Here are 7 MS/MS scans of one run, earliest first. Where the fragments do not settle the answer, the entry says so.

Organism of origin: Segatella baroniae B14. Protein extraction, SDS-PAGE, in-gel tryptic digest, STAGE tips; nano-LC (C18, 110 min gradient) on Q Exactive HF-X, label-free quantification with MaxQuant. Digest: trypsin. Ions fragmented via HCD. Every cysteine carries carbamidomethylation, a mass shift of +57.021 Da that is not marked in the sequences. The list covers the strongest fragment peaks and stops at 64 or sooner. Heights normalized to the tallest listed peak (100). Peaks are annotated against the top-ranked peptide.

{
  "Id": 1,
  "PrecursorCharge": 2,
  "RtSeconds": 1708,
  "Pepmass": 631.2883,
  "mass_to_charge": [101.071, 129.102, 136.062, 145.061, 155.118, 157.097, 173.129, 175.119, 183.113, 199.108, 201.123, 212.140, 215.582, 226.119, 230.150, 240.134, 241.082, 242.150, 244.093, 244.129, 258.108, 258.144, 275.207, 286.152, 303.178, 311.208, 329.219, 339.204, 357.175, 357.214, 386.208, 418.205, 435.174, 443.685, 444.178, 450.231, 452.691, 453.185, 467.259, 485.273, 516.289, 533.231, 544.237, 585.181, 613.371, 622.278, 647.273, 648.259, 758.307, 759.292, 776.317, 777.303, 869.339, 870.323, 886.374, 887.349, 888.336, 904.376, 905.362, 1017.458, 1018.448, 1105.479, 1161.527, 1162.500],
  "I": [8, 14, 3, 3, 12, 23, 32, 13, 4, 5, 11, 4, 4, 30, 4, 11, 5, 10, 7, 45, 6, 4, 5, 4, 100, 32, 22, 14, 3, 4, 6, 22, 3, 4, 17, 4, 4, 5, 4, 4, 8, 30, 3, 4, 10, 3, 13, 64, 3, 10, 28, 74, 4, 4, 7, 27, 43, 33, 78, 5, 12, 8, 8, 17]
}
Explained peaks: 175.12 [y1 +R], 303.18 [y2 +Q], 418.21 [y3 +D], 533.23 [y4 +D], 648.26 [y5 +N[Deamidated]], 777.30 [y6 +E], 905.36 [y7 +Q], 453.19 [y7++], 1018.45 [y8 +I], 1105.48 [y9 +S], 1162.50 [y10 +G], 157.10 [b2 +VG], 244.13 [b3 +S], 357.21 [b4 +I], 485.27 [b5 +Q], 286.15 [y2-NH3], 759.29 [y6-H2O], 887.35 [y7-H2O], 888.34 [y7-NH3], 444.18 [y7-H2O++], 544.24 [y9-H2O++], 226.12 [b3-H2O], 339.20 [b4-H2O], 467.26 [b5-H2O], 129.10 [a2], 329.22 [a4], 622.28 [precursor-H2O++], 145.06 [int(GS)], 173.13 [int(SI-CO)], 183.11 [int(SI-H2O)], 201.12 [int(SI)], 240.13 [int(GSI-H2O)], 242.15 [int(IQ)], 244.09 [int(DQ)], 258.11 [int(QE)], 258.14 [int(GSI)], 101.07 [immonium Q]
What it could be:
- VGSIQEN[Deamidated]DDQR - 98%

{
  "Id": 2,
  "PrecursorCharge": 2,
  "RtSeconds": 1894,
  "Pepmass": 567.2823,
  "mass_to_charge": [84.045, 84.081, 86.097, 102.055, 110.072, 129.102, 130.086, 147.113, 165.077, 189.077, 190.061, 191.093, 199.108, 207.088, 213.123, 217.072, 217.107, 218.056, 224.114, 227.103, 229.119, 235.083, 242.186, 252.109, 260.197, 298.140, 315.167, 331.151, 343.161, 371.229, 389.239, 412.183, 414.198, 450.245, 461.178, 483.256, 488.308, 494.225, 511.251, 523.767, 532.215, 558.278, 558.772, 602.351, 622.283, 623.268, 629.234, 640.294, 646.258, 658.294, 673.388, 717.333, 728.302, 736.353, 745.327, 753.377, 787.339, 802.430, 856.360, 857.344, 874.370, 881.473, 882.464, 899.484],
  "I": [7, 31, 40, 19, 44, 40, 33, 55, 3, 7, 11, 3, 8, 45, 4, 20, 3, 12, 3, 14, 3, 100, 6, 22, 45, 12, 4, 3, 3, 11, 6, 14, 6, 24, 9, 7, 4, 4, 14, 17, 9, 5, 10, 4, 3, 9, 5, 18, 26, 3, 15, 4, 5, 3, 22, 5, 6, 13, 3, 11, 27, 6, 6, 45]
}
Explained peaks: 147.11 [y1 +K], 260.20 [y2 +I], 389.24 [y3 +E], 488.31 [y4 +V], 602.35 [y5 +N], 673.39 [y6 +A], 802.43 [y7 +E], 899.48 [y8 +P], 450.25 [y8++], 235.08 [b2 +N[Ammonia-loss]H], 461.18 [b4 +PE], 532.22 [b5 +A], 646.26 [b6 +N], 745.33 [b7 +V], 874.37 [b8 +E], 494.23 [b9++ +I], 129.10 [y1-H2O], 130.09 [y1-NH3], 242.19 [y2-H2O], 371.23 [y3-H2O], 881.47 [y8-H2O], 882.46 [y8-NH3], 217.07 [b2-H2O], 218.06 [b2-NH3], 629.23 [b6-NH3], 728.30 [b7-NH3], 856.36 [b8-H2O], 857.34 [b8-NH3], 207.09 [a2], 717.33 [a7], 558.28 [precursor-H2O++], 558.77 [precursor-NH3++], 199.11 [int(PE-CO)], 227.10 [int(PE)], 229.12 [int(VE)], 298.14 [int(PEA)], 343.16 [int(NVE)], 412.18 [int(PEAN)], 414.20 [int(EANV)], 511.25 [int(PEANV)], 640.29 [int(PEANVE)], 84.05 [immonium E-H2O], 84.08 [immonium K-NH3], 86.10 [immonium L/I], 102.06 [immonium E], 110.07 [immonium H]
What it could be:
- N[Ammonia-loss]HPEANVEIK - 75%

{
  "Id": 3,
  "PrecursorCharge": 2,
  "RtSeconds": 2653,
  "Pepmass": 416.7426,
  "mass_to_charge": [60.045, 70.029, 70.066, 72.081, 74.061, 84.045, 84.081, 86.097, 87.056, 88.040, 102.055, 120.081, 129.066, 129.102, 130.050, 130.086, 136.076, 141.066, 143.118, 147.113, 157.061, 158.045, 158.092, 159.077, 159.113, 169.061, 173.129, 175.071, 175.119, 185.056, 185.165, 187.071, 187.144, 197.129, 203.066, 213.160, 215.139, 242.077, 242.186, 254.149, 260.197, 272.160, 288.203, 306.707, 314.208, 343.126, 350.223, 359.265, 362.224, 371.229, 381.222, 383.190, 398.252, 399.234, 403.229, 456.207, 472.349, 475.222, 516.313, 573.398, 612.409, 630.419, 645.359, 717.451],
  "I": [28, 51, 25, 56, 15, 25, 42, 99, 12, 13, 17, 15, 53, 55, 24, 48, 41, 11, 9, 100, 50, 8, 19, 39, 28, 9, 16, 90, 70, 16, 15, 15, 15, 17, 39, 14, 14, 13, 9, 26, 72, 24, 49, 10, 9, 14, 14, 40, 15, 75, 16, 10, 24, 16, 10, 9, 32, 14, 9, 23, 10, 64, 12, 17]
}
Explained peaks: 147.11 [y1 +K], 260.20 [y2 +L], 359.27 [y3 +V], 472.35 [y4 +I], 573.40 [y5 +T], 630.42 [y6 +G], 717.45 [y7 +S], 203.07 [b2 +N[Deamidated]S], 129.10 [y1-H2O], 130.09 [y1-NH3], 242.19 [y2-H2O], 612.41 [y6-H2O], 306.71 [y6-H2O++], 350.22 [y7-H2O++], 185.06 [b2-H2O], 242.08 [b3-H2O], 343.13 [b4-H2O], 456.21 [b5-H2O], 88.04 [a1], 175.07 [a2], 141.07 [int(GT-H2O)], 159.08 [int(GT)], 185.17 [int(IV-CO)], 187.14 [int(TI-CO)], 197.13 [int(TI-H2O)], 213.16 [int(IV)], 215.14 [int(TI)], 254.15 [int(GTI-H2O)], 272.16 [int(GTI)], 314.21 [int(TIV)], 371.23 [int(GTIV)], 60.05 [immonium S], 72.08 [immonium V], 74.06 [immonium T], 84.08 [immonium K-NH3], 86.10 [immonium L/I]
What it could be:
- N[Deamidated]SGTIVLK - 99%

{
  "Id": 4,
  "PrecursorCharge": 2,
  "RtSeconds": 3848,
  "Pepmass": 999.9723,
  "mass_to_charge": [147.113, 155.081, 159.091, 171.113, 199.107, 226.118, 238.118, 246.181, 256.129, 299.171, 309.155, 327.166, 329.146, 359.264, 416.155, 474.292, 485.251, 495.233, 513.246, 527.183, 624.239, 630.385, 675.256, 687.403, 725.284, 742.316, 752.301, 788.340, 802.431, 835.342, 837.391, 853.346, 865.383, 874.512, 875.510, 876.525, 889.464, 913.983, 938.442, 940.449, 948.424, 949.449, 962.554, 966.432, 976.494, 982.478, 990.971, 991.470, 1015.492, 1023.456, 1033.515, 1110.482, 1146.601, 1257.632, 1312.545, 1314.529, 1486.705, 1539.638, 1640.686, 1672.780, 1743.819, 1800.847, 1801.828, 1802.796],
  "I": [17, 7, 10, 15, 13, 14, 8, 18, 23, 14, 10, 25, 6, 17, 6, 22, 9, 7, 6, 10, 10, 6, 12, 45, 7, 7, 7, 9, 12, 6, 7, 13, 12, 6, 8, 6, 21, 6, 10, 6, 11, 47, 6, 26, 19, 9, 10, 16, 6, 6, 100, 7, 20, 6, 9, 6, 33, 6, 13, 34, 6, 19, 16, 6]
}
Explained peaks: 147.11 [y1 +K], 246.18 [y2 +V], 359.26 [y3 +L], 474.29 [y4 +D], 630.39 [y6 +GV], 687.40 [y7 +G], 802.43 [y8 +D], 889.46 [y9 +S], 976.49 [y10 +S], 1033.52 [y11 +G], 1146.60 [y12 +I], 1257.63 [y13 +Q[Ammonia-loss]], 1486.71 [y15 +ND], 1672.78 [y16 +W], 1743.82 [y17 +A], 1800.85 [y18 +G], 949.45 [y19++ +P], 199.11 [b2 +TP], 256.13 [b3 +G], 327.17 [b4 +A], 513.25 [b5 +W], 742.32 [b7 +ND], 853.35 [b8 +Q[Ammonia-loss]], 966.43 [b9 +I], 1023.46 [b10 +G], 1110.48 [b11 +S], 1312.55 [b13 +SD], 1640.69 [b17], 940.45 [y19-H2O++], 238.12 [b3-H2O], 309.16 [b4-H2O], 495.23 [b5-H2O], 725.28 [b7-NH3], 835.34 [b8-H2O], 948.42 [b9-H2O], 171.11 [a2], 299.17 [a4], 485.25 [a5], 938.44 [a9], 990.97 [precursor-H2O++], 155.08 [int(PG)], 226.12 [int(PGA)], 329.15 [int(DGGV)], 416.16 [int(WND)], 159.09 [immonium W], 991.47 [precursor-H2O++ isotope]
What it could be:
- TPGAWNDQ[Ammonia-loss]IGSSDGGVDLVK - 70%

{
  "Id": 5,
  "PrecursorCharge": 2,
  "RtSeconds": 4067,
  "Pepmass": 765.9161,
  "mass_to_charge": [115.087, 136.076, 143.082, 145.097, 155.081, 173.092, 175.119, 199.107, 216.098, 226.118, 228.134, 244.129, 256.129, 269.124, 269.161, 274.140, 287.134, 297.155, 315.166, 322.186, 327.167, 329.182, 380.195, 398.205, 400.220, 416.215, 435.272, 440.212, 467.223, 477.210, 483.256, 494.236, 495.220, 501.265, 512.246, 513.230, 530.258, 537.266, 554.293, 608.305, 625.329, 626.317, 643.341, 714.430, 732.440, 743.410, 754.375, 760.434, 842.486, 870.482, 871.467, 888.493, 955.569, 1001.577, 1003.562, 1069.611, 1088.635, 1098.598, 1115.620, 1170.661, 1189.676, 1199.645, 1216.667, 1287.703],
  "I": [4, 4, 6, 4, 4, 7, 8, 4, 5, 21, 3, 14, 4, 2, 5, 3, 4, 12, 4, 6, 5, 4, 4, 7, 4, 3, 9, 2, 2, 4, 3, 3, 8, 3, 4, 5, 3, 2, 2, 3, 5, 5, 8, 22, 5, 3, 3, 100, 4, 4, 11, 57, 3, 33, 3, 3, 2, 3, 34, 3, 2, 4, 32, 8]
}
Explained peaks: 175.12 [y1 +R], 322.19 [y2 +F], 435.27 [y3 +L], 760.43 [y6 +PT[Formyl]V], 888.49 [y7 +Q], 1001.58 [y8 +L], 1115.62 [y9 +N], 1216.67 [y10 +T], 1287.70 [y11 +A], 143.08 [b2 +AA], 244.13 [b3 +T], 315.17 [b4 +A], 416.22 [b5 +T], 530.26 [b6 +N], 643.34 [b7 +L], 743.41 [y6-NH3], 870.48 [y7-H2O], 871.47 [y7-NH3], 1098.60 [y9-NH3], 1199.65 [y10-NH3], 226.12 [b3-H2O], 297.16 [b4-H2O], 398.21 [b5-H2O], 512.25 [b6-H2O], 513.23 [b6-NH3], 625.33 [b7-H2O], 626.32 [b7-NH3], 754.38 [b8-NH3], 115.09 [a2], 145.10 [int(AT-CO)], 155.08 [int(AT-H2O)], 173.09 [int(AT)], 216.10 [int(TN)], 228.13 [int(NL)], 256.13 [int(TAT-H2O)], 269.12 [int(ATN-H2O)], 274.14 [int(TAT)], 287.13 [int(ATN)], 329.18 [int(TNL)], 400.22 [int(ATNL)]
What it could be:
- AATATNLQPT[Formyl]VLFR - 85%

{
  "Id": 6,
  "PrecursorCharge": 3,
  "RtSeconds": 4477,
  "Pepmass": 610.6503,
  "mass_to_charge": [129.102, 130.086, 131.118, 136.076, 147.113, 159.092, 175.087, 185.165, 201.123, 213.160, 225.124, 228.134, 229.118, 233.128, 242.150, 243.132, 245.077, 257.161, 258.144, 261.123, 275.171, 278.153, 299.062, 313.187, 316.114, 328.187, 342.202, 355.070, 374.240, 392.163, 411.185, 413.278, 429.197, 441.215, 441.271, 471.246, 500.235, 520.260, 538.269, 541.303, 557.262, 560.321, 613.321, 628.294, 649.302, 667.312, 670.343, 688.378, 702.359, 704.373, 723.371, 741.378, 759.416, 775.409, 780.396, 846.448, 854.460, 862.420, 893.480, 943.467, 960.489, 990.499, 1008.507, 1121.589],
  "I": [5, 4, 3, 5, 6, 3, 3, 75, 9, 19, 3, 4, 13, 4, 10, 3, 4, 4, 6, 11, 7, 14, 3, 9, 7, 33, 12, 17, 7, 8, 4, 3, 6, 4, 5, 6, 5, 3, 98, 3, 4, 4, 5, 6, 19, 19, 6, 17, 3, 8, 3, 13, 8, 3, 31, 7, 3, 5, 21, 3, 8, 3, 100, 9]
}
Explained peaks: -
What it could be: unidentified

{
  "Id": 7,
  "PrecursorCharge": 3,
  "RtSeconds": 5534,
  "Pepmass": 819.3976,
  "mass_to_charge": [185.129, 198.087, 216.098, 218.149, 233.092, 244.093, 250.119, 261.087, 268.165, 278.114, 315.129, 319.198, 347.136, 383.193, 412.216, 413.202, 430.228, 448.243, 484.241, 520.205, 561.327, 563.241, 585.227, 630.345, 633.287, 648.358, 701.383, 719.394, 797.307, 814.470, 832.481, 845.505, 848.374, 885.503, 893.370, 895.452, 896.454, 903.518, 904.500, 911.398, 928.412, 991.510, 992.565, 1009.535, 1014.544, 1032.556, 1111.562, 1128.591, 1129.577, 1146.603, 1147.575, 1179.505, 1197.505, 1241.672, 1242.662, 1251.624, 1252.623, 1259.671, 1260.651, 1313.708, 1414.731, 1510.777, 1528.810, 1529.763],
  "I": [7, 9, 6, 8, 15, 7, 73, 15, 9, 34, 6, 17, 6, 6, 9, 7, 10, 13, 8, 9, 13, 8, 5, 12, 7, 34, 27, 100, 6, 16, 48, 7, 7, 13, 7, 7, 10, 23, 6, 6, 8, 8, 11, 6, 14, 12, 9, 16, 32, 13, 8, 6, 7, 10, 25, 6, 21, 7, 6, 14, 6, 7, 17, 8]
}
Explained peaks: -
What it could be: not identified